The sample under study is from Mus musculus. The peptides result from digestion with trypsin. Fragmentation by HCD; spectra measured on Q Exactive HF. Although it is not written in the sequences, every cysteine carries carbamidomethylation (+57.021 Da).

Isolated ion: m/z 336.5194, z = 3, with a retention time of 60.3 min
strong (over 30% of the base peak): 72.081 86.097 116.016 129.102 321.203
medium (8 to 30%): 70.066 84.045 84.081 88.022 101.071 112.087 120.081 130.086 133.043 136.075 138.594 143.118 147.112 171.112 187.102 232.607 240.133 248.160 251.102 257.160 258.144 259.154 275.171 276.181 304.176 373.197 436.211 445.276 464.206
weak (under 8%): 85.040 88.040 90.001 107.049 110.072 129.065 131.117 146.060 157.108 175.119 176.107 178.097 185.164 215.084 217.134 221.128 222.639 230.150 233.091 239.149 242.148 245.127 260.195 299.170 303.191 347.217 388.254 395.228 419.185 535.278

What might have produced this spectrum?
{"RFCVGLQK": "confident"}

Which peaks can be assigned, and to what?
72.081  immonium V
84.045  immonium Q-17
84.081  immonium K-17
86.097  immonium L/I
101.071  immonium Q
112.087  immonium R-17
120.081  immonium F
129.102  y(1)-18
130.086  y(1)-17
133.043  immonium C(cam)
143.118  internal GL-28
147.112  y(1)
171.112  internal GL
232.607  b(3)^2+
242.148  internal LQ
257.160  y(2)-18
258.144  y(2)-17
275.171  y(2)
276.181  a(2)
299.170  internal GLQ
304.176  b(2)
388.254  y(3)
436.211  a(3)
445.276  y(4)
464.206  b(3)

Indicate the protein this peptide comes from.
Creatine kinase M-type (Ckm, P07310), residues 252 to 259.

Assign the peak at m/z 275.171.
m/z 275.171, ion y(2), the last 2 residues (QK), charge 1+.

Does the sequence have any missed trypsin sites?
1 (after R1).